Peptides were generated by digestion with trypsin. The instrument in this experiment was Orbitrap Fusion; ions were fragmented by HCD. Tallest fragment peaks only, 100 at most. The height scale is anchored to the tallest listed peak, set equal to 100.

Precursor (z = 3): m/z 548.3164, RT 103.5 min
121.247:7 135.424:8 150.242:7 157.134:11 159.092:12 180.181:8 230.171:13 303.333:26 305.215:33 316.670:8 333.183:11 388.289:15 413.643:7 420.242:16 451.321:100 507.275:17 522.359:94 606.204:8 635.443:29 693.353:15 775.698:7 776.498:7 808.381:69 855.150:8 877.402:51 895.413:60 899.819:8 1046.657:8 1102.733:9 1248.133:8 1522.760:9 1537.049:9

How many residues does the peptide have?
It contains 9 residues.

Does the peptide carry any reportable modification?
Yes, the following: a TMTpro tag on the N-terminus and a TMTpro tag on K9.

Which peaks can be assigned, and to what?
y1 +K[TMTpro]	451.321
y2 +A	522.359
y3 +L	635.443
b1 +[TMTpro]-D	420.242
b2 +S	507.275
b3 +W	693.353
b4 +D	808.381
b5 +S	895.413
b5-H2O	877.402
imm. W	159.092
cleaved tag	305.215

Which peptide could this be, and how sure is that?
[TMTpro]-DSWDSILAK[TMTpro] - 99%

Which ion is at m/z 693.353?
The m/z 693.353 peak is b3, meaning the first 3 residues (DSW), charge 1+.

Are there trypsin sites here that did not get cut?
There are none.

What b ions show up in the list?
b1, b2, b3, b4 and b5.